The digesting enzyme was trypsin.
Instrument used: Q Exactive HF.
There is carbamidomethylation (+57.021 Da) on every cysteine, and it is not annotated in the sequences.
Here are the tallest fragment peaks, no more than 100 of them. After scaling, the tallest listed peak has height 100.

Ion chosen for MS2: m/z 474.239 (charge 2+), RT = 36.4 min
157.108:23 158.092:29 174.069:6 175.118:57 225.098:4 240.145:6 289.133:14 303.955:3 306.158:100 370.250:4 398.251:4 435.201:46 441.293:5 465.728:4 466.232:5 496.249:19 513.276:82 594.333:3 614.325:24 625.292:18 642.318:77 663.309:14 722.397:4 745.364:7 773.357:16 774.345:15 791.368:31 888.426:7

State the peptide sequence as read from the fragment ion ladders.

Taking the precursor at m/z 474.239 with its charge of 2+, we get a neutral mass of 946.463 Da.

y ions in order from the C-terminus, measured from water plus a proton (19.018):
y1 175.118: +156.100 = R
y2 306.158: +131.040 = M
y3 435.201: +129.043 = E
y5 663.309: +228.108 = a gap (could be D + L/I, or E + V, or M + P, in either order)
y6 791.368: +128.059 = Q
Gap between the last y ion and the whole peptide (MH+): 156.10 = R

The b series goes from the N-terminus, and its starting value is a proton (1.007):
b ion 398.251: +397.244 = a gap, not read here
b ion 513.276: +115.025 = D
b ion 642.318: +129.042 = E
b ion 773.357: +131.039 = M
MH+ - H2O - last b ion: 156.10 = R

The complement of y 663.309 lies 113.08 from b 398.251: L/I

Match = RQLDEMR, mass (calc.) = 946.465 Da. Note that the steps do not separate L from I.

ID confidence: 99%
Fragment ions:
175.12: y1
306.16: y2
435.20: y3
663.31: y5
791.37: y6
398.25: b3
513.28: b4
642.32: b5
773.36: b6
157.11: y1-H2O
158.09: y1-NH3
289.13: y2-NH3
774.35: y6-NH3
496.25: b4-NH3
625.29: b5-NH3
614.33: a5
745.36: a6
465.73: p-NH3(2+)